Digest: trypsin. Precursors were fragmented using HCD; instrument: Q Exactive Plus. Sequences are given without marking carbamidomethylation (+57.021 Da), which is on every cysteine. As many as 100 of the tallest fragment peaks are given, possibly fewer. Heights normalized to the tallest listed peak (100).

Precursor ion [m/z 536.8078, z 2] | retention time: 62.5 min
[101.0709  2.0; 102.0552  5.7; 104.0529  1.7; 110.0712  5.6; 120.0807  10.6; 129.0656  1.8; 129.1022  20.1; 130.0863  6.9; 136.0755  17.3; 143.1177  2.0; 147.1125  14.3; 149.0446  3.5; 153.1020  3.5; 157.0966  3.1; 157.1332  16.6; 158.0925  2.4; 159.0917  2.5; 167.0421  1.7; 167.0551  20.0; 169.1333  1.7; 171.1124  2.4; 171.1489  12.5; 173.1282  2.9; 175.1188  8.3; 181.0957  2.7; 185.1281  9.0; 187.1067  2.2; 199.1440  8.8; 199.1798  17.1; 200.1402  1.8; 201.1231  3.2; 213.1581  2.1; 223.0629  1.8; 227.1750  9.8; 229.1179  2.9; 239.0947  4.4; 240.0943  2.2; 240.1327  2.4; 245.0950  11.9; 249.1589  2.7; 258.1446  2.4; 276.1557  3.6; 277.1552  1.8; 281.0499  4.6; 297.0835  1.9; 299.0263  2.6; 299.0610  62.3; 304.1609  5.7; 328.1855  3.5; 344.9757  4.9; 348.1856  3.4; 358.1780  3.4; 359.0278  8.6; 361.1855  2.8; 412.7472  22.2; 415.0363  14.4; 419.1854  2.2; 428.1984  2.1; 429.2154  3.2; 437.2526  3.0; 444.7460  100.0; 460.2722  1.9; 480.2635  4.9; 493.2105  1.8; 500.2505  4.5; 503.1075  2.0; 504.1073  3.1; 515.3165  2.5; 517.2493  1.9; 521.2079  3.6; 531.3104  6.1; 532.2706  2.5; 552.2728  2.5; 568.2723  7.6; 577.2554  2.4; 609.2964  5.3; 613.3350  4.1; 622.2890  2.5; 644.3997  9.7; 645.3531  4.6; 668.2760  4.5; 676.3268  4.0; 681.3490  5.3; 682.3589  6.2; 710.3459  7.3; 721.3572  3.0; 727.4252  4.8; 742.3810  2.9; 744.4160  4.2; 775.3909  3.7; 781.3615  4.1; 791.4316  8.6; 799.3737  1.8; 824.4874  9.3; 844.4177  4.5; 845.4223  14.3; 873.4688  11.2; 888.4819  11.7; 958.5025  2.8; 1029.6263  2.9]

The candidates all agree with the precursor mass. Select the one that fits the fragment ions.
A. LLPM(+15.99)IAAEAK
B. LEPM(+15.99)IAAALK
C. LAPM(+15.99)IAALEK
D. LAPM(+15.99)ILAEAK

The answer is LAPM(+15.99)IAALEK, option C. Ion types: b and y; matched: 3 for A, 3 for B, 12 for C and 9 for D.

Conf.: high, 99%
Fragment assignments: y1+ (147.1125) | y2+ (276.1557) | y4+ (460.2722) | y5+ (531.3104) | y6+ (644.3997) | y7+ (791.4316) | y8+ (888.4819) | y8++ (444.7460) | y9++ (480.2635) | b2+ (185.1281) | b4+ (429.2154) | b6+ (613.3350) | y1-H2O+ (129.1022) | y1-NH3+ (130.0863) | y2-H2O+ (258.1446) | y8-CH4SO+ (824.4874) | y8-CH4SO++ (412.7472) | a2+ (157.1332) | internal-PM(+15.99)I (358.1780) | internal-PM(+15.99)IAA (500.2505) | immonium E (102.0552) | immonium M (104.0529)
Looks chimeric with: EGNTHFLVTGDVYR (3+), giving y1+ (175.1188) | y3+ (437.2526) | y4+ (552.2728) | y5+ (609.2964) | y6+ (710.3459) | b7+ (799.3737)